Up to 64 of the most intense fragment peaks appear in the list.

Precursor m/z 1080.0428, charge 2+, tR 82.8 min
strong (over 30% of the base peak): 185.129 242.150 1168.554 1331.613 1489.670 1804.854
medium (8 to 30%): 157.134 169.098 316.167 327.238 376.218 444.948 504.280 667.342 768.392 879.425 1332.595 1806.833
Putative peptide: ALGLPAFSAYSANQTYQTQK
Match probability: 99%
Mods: none | Elemental formula: C97H147N25O31 | Calculated mass: 2158.0695 Da | Error: +0.7 ppm | Matched intensity: 89% | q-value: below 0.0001
What each peak is: 376.218 is y3 +TQK | 504.280 is y4 +Q | 667.342 is y5 +Y | 768.392 is y6 +T | 1168.554 is y10 | 1331.613 is y11 +Y | 1489.670 is y13 +SA | 1804.854 is y16 +PAF | 185.129 is b2 +AL | 242.150 is b3 +G | 879.425 is y7-NH3 | 157.134 is a2 | 169.098 is int(PA) | 316.167 is int(PAF)

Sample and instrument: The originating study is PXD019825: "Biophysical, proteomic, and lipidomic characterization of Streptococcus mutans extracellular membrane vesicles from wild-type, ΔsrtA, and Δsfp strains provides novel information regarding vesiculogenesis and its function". Organism of origin: Streptococcus mutans serotype C. Recorded for this sample: material: cytoplasmic membrane; medium: Terleckyj defined medium; genotype: sfp deletion. The enzyme used for digestion was trypsin. Acquired on Q Exactive HF.